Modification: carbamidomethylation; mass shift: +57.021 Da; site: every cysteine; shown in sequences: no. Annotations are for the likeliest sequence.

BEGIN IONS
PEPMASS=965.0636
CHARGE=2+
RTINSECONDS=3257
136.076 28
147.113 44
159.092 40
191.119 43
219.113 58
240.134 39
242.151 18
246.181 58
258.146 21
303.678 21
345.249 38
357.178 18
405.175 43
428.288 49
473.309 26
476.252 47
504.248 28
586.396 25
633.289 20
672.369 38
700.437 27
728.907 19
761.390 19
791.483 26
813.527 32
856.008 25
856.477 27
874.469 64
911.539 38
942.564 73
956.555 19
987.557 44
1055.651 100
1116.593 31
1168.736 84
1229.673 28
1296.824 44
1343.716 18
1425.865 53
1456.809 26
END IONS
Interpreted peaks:
y1 147.113
y2 246.181
y3 345.249
y4 473.309
y5 586.396
y6 700.437
y7 813.527
y8 942.564
y9 1055.651
y10 1168.736
y11 1296.824
y12 1425.865
y14++ 791.483
y15++ 856.008
b2 219.113
b4 405.175
b5 504.248
b6 633.289
b7 761.390
b8 874.469
b9 987.557
b10 1116.593
b11 1229.673
b12 1343.716
b12++ 672.369
b13 1456.809
b13++ 728.907
a2 191.119
a5 476.252
parent-NH3++ 956.555
int(EK-H2O) 240.134
int(LQ) 242.151
int(EK) 258.146
int(ELN) 357.178
Candidates, best first:
#1 AFEGVEKLIELNLQVVK: 99%
PTMs: none; Elemental formula: C89H149N21O26; Calculated monoisotopic mass: 1928.0983 Da; Bonds covered: 15 of 16; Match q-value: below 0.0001

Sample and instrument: Sample source (organism): Burkholderia sp. H5.7(2011). The sample: strain: SRS-46; genome: SAMN08567954; material: cells; treatment: uranyl nitrate; dose: 1000 µM uranium; time: 1 day; medium: 4 M medium with 0.04% yeast extract. The protease here was trypsin. Analysis was carried out on Q Exactive.